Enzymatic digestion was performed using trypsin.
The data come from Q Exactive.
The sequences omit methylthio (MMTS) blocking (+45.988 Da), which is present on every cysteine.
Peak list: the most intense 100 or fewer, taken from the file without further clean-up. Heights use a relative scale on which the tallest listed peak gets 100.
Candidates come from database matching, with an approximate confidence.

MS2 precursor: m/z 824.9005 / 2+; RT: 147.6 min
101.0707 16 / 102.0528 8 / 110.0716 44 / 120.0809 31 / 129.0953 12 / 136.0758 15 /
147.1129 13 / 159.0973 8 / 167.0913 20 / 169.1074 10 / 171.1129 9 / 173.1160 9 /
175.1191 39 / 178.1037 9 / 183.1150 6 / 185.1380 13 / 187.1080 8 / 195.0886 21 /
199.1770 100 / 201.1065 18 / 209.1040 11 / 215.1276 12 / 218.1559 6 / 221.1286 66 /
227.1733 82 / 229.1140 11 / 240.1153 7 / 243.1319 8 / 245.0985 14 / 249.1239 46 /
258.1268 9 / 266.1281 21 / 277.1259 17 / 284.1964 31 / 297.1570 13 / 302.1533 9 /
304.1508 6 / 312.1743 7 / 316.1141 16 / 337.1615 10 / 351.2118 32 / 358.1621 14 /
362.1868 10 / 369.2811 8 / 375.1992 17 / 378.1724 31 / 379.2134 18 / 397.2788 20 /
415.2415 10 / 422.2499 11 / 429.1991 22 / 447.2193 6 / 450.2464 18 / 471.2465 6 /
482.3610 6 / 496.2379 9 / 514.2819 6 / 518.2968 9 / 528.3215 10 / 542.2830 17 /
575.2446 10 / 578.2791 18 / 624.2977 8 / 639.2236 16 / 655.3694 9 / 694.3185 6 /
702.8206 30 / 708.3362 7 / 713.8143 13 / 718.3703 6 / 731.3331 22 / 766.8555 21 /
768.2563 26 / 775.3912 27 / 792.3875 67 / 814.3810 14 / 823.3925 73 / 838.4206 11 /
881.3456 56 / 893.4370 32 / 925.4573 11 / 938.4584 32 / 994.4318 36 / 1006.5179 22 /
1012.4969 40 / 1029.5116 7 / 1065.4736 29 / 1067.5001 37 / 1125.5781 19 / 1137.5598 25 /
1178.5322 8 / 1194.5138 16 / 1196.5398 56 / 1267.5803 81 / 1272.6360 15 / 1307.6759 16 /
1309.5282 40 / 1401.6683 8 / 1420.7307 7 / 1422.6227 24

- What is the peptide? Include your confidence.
  LLIDEAILECDAER (confidence 99%)

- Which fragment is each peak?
  m/z 175.1191: y1
m/z 199.1770: a2
m/z 227.1733: b2
m/z 316.1141: internal-DEA
m/z 358.1621: internal-IDE
m/z 375.1992: y3
m/z 429.1991: internal-IDEA
m/z 471.2465: internal-LIDE
m/z 639.2236: y5
m/z 655.3694: b6
m/z 702.8206: y12-18^2
m/z 768.2563: y6
m/z 881.3456: y7
m/z 994.4318: y8
m/z 1065.4736: y9
m/z 1194.5138: y10
m/z 1309.5282: y11
m/z 1422.6227: y12
Likely interfering peptide: IAGHAEEYGAETLER/2 at m/z 823.39, with b5 450.2464, y4 518.2968, b7 708.3362, y6 718.3703, y7 775.3912, y8 938.4584, y9 1067.5001, y10 1196.5398, y11 1267.5803